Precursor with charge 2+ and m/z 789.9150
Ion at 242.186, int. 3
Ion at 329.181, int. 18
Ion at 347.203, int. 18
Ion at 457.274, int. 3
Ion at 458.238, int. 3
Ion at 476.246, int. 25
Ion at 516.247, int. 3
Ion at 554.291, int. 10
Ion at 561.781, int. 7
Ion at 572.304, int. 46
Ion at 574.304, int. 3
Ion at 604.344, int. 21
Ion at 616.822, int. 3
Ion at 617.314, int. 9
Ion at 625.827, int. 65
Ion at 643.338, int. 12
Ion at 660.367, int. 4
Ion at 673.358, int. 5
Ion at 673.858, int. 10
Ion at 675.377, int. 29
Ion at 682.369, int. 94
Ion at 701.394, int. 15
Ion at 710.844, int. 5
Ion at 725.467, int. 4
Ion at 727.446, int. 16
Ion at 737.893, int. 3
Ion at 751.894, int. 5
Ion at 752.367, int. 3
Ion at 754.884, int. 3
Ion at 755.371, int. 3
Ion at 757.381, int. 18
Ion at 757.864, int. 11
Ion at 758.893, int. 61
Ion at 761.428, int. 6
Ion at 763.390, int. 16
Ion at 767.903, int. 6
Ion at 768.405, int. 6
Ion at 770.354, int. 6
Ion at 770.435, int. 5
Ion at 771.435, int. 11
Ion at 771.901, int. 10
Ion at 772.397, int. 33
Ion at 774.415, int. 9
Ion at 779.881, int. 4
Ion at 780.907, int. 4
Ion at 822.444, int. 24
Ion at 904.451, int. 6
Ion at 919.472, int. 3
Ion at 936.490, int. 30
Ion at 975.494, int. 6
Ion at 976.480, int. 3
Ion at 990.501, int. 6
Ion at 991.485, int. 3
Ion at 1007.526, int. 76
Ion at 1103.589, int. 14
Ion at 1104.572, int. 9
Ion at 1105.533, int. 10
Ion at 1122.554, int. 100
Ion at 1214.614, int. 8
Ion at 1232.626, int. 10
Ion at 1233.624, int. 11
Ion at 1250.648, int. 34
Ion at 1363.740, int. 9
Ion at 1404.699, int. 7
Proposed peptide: SQIKDANFAKETAR
Est. probability: 99%
Other possibilities: -
Formula: C67H111N21O23
Monoisotopic mass: 1577.8162 Da
Error: -0.5 ppm
Intensity explained: 74%
Bond coverage: 11 of 13
Neutral mass: 1577.815 Da
Residues whose order the peaks leave open: S1-Q2, T12-A13
Peak labels:
242.186	internal IK
329.181	b_3
347.203	y_3
457.274	b_4
458.238	y_4-H2O
476.246	y_4
554.291	b_5-H2O
561.781	y_10^2
572.304	b_5
604.344	y_5
616.822	b_11^2
617.314	y_11-NH3^2
625.827	y_11^2
643.338	b_6
673.358	y_12-H2O^2
673.858	y_12-NH3^2
675.377	y_6
682.369	y_12^2
757.381	b_7
780.907	precursor-H2O^2
822.444	y_7
904.451	b_8
936.490	y_8
975.494	b_9
990.501	y_9-NH3
1007.526	y_9
1103.589	b_10
1105.533	y_10-NH3
1122.554	y_10
1214.614	b_11-H2O
1232.626	b_11
1233.624	y_11-NH3
1250.648	y_11
1363.740	y_12
1404.699	b_13

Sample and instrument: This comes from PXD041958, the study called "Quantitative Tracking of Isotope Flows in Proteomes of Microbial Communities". The study develops a proteomic stable isotope probing method that identifies and quantifies 15N incorporation into thousands of proteins from microbial community samples. It was validated with acid mine drainage biofilm standards of known 15N enrichment and then used to follow 15N flow from established into regrowing biofilms over time. These runs are repeat injections of one dynamic SIP sample at the first time point. Recorded for this sample: organism: acid mine drainage microbial community; material: biofilm; time: time point 0; setting: laboratory bioreactor, 40 °C, aerobic. Digestion: trypsin. The instrument was LTQ Orbitrap Velos, and the fragmentation method was CID.